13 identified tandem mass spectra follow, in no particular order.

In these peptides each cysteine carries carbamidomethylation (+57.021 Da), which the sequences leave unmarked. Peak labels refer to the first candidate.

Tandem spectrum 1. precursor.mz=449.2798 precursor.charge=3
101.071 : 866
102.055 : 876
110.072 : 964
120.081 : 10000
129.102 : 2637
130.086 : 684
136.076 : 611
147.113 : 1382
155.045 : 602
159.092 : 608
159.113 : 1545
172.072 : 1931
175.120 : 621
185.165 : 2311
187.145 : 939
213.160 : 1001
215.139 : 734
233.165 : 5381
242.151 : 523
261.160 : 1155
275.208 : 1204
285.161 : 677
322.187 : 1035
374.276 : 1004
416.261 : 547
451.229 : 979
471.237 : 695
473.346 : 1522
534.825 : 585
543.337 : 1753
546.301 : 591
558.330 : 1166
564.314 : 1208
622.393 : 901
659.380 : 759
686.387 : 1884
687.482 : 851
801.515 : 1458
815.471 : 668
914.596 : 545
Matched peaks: imm. F 120.081, a2 233.165, y1-18 129.102, int. LV-28 185.165, int. GN 172.072, y10(2+) 543.337, y4 473.346, y7 801.515, y1 147.113, y2 275.208, b2 261.160, y3 374.276, int. LV 213.160, int. TL-28 187.145, y6 687.482, int. TL 215.139, y1-17 130.086, y10-17(2+) 534.825, y8 914.596
Proposed sequence: FIGNLNTLVVKK 99%
Precursor mass error: +3.4 ppm | Matched intensity: 67% | Bonds covered: 8 of 11 | Observed mass: 1344.818 Da | Stretches of unproven order: F1-I2, G3-N4, T7-L8

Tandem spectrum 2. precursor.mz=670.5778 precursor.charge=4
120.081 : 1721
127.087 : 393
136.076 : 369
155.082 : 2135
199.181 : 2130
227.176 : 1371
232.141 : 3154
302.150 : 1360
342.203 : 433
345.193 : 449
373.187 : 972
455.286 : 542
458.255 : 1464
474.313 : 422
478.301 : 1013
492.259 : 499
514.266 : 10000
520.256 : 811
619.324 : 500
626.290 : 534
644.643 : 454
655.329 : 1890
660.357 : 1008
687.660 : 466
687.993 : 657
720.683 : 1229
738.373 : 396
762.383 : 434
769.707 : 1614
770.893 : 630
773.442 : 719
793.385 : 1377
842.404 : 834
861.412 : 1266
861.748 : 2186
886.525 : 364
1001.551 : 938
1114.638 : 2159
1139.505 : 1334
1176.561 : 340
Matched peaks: y14(3+) 514.266, y2 232.141, y23(3+) iso1 861.748, b2 155.082, imm. F 120.081, y20(3+) 769.707, y8(2+) 458.255, y21(3+) 793.385, b3 302.150, b10 1139.505, y23(3+) 861.412, y19(3+) 720.683, b4 373.187, y22(3+) 842.404, b5 520.256, y18(3+) iso1 687.993, y14(2+) 770.893, int. PRDAAD 626.290, b6 619.324, a5 492.259, y18(3+) 687.660, y17(3+) 644.643, a4 345.193, y14-17(2+) 762.383, a2 127.087
Proposed sequence: PGFAFVEFEDPRDAADAVRELDGR 90%
Precursor mass error: +3.6 ppm | Matched intensity: 72% | Bonds covered: 10 of 23 | Observed mass: 2678.282 Da | Stretches of unproven order: F8-D10, P11-D16, A17-D22, G23-R24

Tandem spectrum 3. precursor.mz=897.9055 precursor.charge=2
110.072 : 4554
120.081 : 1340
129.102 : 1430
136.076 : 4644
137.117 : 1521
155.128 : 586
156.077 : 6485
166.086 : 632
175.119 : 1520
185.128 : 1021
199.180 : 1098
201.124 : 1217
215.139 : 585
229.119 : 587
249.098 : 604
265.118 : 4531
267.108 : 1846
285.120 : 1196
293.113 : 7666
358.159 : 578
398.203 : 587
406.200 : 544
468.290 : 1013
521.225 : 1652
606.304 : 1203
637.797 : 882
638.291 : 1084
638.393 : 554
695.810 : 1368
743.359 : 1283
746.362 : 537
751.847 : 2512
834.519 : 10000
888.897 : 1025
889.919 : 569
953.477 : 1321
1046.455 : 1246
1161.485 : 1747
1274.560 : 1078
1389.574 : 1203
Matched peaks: b2 293.113, y1 156.077, imm. Y 136.076, imm. H 110.072, a2 265.118, y13(2+) 751.847, y2-18 267.108, y10 1161.485, b4 521.225, y6 743.359, int. ID-28 201.124, y5 606.304, y2 285.120, p-18(2+) 888.897, y11(2+) 637.797, int. ID 229.119, y3 398.203, int. EID 358.159, b3 406.200
Proposed sequence: YEIDLDTSDHAHLEH 99%
Precursor mass error: +6.0 ppm | Matched intensity: 60% | Bonds covered: 9 of 14 | Observed mass: 1793.796 Da | Stretches of unproven order: Y1-E2, D6-D9, A11-H12

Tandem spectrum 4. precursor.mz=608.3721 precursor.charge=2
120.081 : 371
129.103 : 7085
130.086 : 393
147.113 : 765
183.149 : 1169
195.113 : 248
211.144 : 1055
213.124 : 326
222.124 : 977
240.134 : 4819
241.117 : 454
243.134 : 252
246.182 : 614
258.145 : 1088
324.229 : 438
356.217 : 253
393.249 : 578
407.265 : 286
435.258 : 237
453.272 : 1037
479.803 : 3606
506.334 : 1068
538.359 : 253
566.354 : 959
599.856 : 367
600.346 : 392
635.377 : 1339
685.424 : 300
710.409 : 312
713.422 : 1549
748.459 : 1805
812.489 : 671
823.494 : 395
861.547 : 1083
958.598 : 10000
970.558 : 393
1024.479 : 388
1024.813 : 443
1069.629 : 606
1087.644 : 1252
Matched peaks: y8 958.598, y1-18 129.103, b2-18 240.134, y8(2+) 479.803, y6 748.459, int. PLIELF 713.422, y5 635.377, y9 1087.644, int. PL-28 183.149, b2 258.145, y7 861.547, y4 506.334, int. PL 211.144, int. EPLI 453.272, int. PLIEL 566.354, y1 147.113, y2 246.182, b9 1069.629, y3 393.249, b2-17 241.117, int. PLI 324.229, b7 823.494, y1-17 130.086, b8 970.558, imm. F 120.081, p-17(2+) 599.856, b6 710.409, int. LIE 356.217, int. IE 243.134
Proposed sequence: KEPLIELFVK 99%
Precursor mass error: +1.8 ppm | Matched intensity: 91% | Bonds covered: 9 of 9 | Observed mass: 1214.730 Da | Stretches of unproven order: none

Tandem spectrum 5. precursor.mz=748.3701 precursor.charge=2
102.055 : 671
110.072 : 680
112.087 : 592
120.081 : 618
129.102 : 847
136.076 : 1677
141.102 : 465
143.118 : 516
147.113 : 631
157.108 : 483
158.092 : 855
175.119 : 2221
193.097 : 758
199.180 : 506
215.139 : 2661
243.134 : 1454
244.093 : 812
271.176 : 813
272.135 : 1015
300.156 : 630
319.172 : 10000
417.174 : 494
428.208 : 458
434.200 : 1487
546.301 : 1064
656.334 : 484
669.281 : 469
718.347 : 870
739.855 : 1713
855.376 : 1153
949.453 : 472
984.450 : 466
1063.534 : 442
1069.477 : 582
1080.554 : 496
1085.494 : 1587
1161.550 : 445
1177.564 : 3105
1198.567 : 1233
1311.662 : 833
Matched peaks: y3 319.172, b9 1177.564, int. TL 215.139, y1 175.119, p-17(2+) 739.855, imm. Y 136.076, y4 434.200, b2 272.135, y1-17 158.092, imm. R-17 112.087, y4-17 417.174, y1-18 157.108, b7 949.453
Proposed sequence: RDYIWNTLN(deam)SGR 90%
Precursor mass error: +2.7 ppm | Matched intensity: 57% | Bonds covered: 5 of 11 | Observed mass: 1494.726 Da | Stretches of unproven order: R1-D2, Y3-T7, S10-G11

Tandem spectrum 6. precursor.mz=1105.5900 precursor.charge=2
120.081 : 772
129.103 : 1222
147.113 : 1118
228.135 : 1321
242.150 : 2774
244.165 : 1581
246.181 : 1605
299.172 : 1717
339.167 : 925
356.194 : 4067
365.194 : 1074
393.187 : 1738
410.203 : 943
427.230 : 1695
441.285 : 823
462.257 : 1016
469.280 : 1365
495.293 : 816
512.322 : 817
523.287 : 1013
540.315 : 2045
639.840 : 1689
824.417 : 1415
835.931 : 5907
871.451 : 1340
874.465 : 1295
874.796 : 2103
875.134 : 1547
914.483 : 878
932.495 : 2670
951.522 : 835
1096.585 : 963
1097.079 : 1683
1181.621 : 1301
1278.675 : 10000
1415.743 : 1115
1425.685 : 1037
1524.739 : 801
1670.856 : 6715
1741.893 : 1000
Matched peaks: y11 1278.675, y15 1670.856, y15(2+) 835.931, b3 356.194, b2 242.150, b9 932.495, b5 540.315, int. PGTH 393.187, int. NLA 299.172, int. QNLA 427.230, y11(2+) 639.840, p-17(2+) 1097.079, y2 246.181, y7 824.417, b4 469.280, y16(2+) 871.451, int. NL 228.135, y10 1181.621, y1-18 129.103, y1 147.113, y12 1415.743, y4 462.257, b5-17 523.287, y16 1741.893, p-18(2+) 1096.585, b3-17 339.167, b9-18 914.483, a4 441.285, a5 512.322, imm. F 120.081
Proposed sequence: LQNLAPGTHPPFITFNSEVK 99%
Precursor mass error: +5.6 ppm | Matched intensity: 84% | Bonds covered: 11 of 19 | Observed mass: 2209.165 Da | Stretches of unproven order: L1-Q2, P6-T8, P11-I13, T14-N16, S17-E18

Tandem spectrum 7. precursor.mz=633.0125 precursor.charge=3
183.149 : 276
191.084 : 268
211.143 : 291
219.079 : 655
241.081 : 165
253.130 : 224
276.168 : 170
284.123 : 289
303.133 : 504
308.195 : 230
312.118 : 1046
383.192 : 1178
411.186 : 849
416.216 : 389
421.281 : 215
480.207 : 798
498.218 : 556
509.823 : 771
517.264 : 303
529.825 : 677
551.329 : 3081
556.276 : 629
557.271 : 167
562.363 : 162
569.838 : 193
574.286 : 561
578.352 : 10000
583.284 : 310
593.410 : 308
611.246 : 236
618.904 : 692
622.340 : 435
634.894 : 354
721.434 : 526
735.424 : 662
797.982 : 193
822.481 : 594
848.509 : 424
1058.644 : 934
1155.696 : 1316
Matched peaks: y10(2+) 578.352, y10 1155.696, a4 383.192, b3 312.118, y9 1058.644, b4 411.186, b5-18 480.207, y9(2+) 529.825, y6 735.424, int. SM 219.079, b5 498.218, y5 622.340, y7 848.509, y11(2+) 634.894, int. IP 211.143, a3 284.123, int. IP-28 183.149, int. SM-28 191.084, b6-18 611.246, int. IPP 308.195, y2 253.130, int. IPPL 421.281, y10-17(2+) 569.838, b2 241.081
Proposed sequence: (pyro)-QEAVSMIPPLLLNVRPH 99%
Precursor mass error: -7.1 ppm | Matched intensity: 70% | Bonds covered: 11 of 16 | Observed mass: 1896.016 Da | Stretches of unproven order: Q1-E2, P9-L10, N13-R15, P16-H17

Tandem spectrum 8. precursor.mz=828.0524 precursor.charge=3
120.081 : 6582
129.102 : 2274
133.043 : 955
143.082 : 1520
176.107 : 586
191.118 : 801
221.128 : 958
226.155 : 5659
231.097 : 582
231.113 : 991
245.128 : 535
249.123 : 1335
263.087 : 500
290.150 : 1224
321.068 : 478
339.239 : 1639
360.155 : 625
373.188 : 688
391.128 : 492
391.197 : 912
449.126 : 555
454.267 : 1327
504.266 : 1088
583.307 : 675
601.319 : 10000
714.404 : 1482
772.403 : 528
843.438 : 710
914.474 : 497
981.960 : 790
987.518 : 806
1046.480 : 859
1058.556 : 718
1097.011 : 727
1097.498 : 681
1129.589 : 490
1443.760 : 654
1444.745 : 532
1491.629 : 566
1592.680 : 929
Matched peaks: y5 601.319, imm. F 120.081, int. PK 226.155, int. LPK 339.239, b2 143.082, y6 714.404, int. FT 249.123, int. PKLD 454.267, b3 290.150, y4 504.266, int. FT-18 231.113, int. FT-28 221.128, imm. C(cam) 133.043, b4 391.197, y18(2+) 1046.480, y8 987.518, y17(2+) 981.960, y19(2+) 1097.011, y9 1058.556, b4-18 373.188, y5-18 583.307, y13 1443.760, int. TE 231.097, int. CCQ 449.126, y2 263.087, int. TEC 391.128, y10 1129.589, int. CC 321.068
Proposed sequence: AAFTECCQAADKAACLLPKLDE 99%
Precursor mass error: +0.6 ppm | Matched intensity: 83% | Bonds covered: 12 of 21 | Observed mass: 2481.135 Da | Stretches of unproven order: C6-A9, A10-K12, C15-L16, K19-L20, D21-E22

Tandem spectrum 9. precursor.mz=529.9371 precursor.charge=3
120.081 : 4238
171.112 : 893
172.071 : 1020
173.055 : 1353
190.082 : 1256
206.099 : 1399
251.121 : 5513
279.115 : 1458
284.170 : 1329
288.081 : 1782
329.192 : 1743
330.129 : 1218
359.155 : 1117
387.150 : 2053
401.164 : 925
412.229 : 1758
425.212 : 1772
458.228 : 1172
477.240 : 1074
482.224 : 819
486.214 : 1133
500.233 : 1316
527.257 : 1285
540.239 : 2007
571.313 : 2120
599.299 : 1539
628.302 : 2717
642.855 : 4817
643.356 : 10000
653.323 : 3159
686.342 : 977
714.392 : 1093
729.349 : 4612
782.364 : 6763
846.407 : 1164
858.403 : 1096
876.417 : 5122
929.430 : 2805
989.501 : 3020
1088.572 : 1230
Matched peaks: y8 876.417, y7 729.349, imm. F 120.081, y9 989.501, y6 628.302, int. GDDV 387.150, int. GDD 288.081, y4 412.229, b6 599.299, y2 284.170, b5 500.233, y5 527.257, y10 1088.572, int. DDV 330.129, y8-18 858.403, b4 401.164, b2 171.112, b5-18 482.224
Proposed sequence: LGDDVVLFTTDGAHK 99%
Precursor mass error: -2.9 ppm | Matched intensity: 40% | Bonds covered: 10 of 14 | Observed mass: 1586.789 Da | Stretches of unproven order: L1-G2, G12-A13, H14-K15

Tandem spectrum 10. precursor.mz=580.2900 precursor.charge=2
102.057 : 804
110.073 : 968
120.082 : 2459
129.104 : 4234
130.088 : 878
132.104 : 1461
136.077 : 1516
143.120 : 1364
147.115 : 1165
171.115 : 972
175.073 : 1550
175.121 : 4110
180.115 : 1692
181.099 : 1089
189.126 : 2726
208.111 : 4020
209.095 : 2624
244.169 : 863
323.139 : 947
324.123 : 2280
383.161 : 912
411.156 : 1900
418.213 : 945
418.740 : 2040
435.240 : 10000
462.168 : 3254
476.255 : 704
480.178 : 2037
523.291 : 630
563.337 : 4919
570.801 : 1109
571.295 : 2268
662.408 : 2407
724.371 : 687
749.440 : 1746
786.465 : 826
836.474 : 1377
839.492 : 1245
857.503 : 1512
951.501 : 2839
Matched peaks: y3 435.240, y4 563.337, y1 175.121, y8 951.501, b2 209.095, y5 662.408, b3 324.123, p-18(2+) 571.295, y7(2+) 418.740, b5-18 480.178, b4 411.156, y6 749.440, int. SS 175.073, imm. Y 136.077, y7 836.474, a2 181.099, y3-17 418.213, a4 383.161, y8(2+) 476.255
Proposed sequence: (pyro)-QPDSSVKPYR 99%
Precursor mass error: -1.3 ppm | Matched intensity: 58% | Bonds covered: 7 of 9 | Observed mass: 1158.565 Da | Stretches of unproven order: Q1-P2, P8-Y9

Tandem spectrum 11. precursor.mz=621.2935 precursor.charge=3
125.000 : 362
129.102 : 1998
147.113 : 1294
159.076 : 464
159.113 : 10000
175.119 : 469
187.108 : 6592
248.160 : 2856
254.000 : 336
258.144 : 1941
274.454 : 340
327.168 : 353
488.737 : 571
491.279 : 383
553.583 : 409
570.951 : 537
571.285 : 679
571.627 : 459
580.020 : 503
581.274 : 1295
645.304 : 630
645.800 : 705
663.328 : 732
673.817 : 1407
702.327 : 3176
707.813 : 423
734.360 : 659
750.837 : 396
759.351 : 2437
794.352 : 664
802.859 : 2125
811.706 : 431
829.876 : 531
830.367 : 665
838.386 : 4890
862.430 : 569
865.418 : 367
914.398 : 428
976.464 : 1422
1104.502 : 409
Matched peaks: a2 159.113, b2 187.108, y21(2+) 838.386, y18(2+) 702.327, y2 248.160, y19(2+) 759.351, y20(2+) 802.859, y1-18 129.102, b3 258.144, y11 976.464, y17(2+) 673.817, y14(2+) 581.274, y1 147.113, y6 663.328, y16(2+) iso1 645.800, y20-17(2+) 794.352, y7 734.360, y16(2+) 645.304, y11(2+) 488.737, y9 862.430, y21-17(2+) 829.876, int. AS 159.076, y19-17(2+) 750.837, y4 491.279, b4-18 327.168
Proposed sequence: SVASNGGGAGGAGGGAAGDKDTK 99%
Precursor mass error: +1.3 ppm | Matched intensity: 88% | Bonds covered: 14 of 22 | Observed mass: 1860.859 Da | Stretches of unproven order: S1-V2, G8-A9, G10-A12, G15-A16, G18-D19, K20-D21

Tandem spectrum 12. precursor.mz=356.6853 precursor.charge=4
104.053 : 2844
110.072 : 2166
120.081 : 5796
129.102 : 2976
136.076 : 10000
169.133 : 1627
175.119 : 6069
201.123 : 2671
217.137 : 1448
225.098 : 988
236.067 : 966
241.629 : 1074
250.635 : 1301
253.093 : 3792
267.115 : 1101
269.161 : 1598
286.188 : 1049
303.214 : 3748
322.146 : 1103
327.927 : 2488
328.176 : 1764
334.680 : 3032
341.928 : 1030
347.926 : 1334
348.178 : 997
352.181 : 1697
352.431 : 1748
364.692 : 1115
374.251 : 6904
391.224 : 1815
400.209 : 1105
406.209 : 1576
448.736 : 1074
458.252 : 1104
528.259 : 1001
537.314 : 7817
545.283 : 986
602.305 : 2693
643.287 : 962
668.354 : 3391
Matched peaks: imm. Y 136.076, y4 537.314, y3 374.251, y1 175.119, imm. F 120.081, b2 253.093, y2 303.214, y5 668.354, y5(2+) 334.680, imm. M 104.053, y10(4+) 327.927, imm. H 110.072, y6(2+) 391.224, y10(4+) iso1 328.176, p-17(4+) 352.431, p-18(4+) 352.181, y4(2+) 269.161, b5(2+) 322.146, y7(2+) 448.736, y2-17 286.188, b4 528.259, a2 225.098, b5 643.287
Proposed sequence: DHKFDLMYAKR 99%
Precursor mass error: +3.0 ppm | Matched intensity: 74% | Bonds covered: 9 of 10 | Observed mass: 1422.712 Da | Stretches of unproven order: K3-F4

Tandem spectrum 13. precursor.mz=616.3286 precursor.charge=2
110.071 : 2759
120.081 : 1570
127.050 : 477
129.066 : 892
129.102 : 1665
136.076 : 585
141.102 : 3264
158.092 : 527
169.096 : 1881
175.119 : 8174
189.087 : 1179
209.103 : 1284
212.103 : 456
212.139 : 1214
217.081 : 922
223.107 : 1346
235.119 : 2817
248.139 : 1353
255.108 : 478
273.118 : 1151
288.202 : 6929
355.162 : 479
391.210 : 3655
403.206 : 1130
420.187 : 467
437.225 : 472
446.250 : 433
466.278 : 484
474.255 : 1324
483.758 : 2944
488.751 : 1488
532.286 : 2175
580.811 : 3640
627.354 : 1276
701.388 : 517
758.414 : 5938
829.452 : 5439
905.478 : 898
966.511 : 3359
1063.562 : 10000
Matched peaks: y11 1063.562, y1 175.119, y8 758.414, y9 829.452, y12(2+) 580.811, y10 966.511, a2 141.102, y10(2+) 483.758, int. PH 235.119, imm. H 110.071, y11(2+) 532.286, b2 169.096, b3-18 248.139, int. HA 209.103, b4 403.206, int. AG 129.066, y1-17 158.092, y7 701.388
Proposed sequence: APPHAGGGIGLER 99%
Precursor mass error: -3.5 ppm | Matched intensity: 67% | Bonds covered: 7 of 12 | Observed mass: 1230.643 Da | Stretches of unproven order: G7-E12

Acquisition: Sampled organism(s): Homo sapiens. Fragmented by HCD.